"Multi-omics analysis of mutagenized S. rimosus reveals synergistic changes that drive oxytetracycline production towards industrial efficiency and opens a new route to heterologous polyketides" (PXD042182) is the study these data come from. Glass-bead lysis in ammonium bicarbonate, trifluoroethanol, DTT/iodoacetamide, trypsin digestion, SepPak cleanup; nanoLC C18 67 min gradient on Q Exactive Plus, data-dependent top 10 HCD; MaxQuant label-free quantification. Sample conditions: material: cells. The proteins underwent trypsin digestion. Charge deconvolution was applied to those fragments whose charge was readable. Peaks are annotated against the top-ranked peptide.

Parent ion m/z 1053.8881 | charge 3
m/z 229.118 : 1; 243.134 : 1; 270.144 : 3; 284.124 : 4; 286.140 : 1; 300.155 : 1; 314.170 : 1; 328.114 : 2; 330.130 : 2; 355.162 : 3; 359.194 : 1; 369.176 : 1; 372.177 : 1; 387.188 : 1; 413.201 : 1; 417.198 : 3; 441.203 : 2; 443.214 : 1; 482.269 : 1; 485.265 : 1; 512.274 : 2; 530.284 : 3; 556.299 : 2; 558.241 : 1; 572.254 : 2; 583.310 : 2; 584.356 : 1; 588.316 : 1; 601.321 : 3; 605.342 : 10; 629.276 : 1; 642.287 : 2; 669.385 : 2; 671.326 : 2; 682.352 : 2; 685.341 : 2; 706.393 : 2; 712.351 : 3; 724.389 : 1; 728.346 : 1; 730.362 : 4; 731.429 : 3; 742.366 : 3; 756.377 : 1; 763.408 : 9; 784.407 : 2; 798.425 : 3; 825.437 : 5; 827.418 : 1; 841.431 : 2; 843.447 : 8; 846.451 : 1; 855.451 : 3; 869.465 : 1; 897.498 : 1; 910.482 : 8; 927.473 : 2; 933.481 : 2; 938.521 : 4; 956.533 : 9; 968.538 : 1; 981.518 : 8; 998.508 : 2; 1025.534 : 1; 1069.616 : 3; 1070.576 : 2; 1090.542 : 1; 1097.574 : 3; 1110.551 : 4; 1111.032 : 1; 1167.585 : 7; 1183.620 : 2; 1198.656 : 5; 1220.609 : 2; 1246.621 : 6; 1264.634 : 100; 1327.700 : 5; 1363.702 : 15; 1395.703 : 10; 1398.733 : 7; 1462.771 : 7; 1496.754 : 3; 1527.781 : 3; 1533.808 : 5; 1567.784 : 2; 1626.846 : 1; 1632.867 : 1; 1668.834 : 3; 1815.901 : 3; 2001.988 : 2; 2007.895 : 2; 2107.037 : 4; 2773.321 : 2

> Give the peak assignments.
{"1264.634": "y12", "1363.702": "y13", "605.342": "y5", "763.408": "y7", "956.533": "b9", "910.482": "y8", "981.518": "y9", "843.447": "b8", "1462.771": "y14", "1167.585": "y11", "1398.733": "b13", "1246.621": "y12-H2O", "1533.808": "y15", "825.437": "b8-H2O", "1198.656": "b11", "1327.700": "b12", "1110.551": "y10", "938.521": "b9-H2O", "730.362": "b7", "284.124": "internal PGE", "417.198": "b4", "355.162": "internal PGEA", "601.321": "b6", "1527.781": "b14", "270.144": "b3-H2O", "712.351": "b7-H2O", "530.284": "b5", "1069.616": "b10", "706.393": "y6", "512.274": "b5-H2O", "583.310": "b6-H2O", "330.130": "internal EEA", "682.352": "y13^2", "1632.867": "y16", "372.177": "internal LEE", "300.155": "internal AEV", "243.134": "internal EL", "443.214": "internal ELAE", "229.118": "internal VE", "1626.846": "b15", "588.316": "y5-NH3", "314.170": "internal ELA"}

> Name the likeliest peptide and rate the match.
TSVELAELILEEAEVAVVPGEAFGTPGYLR (high)

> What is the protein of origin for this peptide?
Aminotransferase (SRIMR7_22210, A0ABY3Z8T3), residues 359 to 388.

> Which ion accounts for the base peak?
The peak at m/z 1264.634 belongs to y12, i.e. the last 12 residues (PGEAFGTPGYLR), charge 1+.

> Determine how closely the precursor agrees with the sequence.
The calculated m/z equals 1053.8868; accordingly, the error equals +1.2 ppm.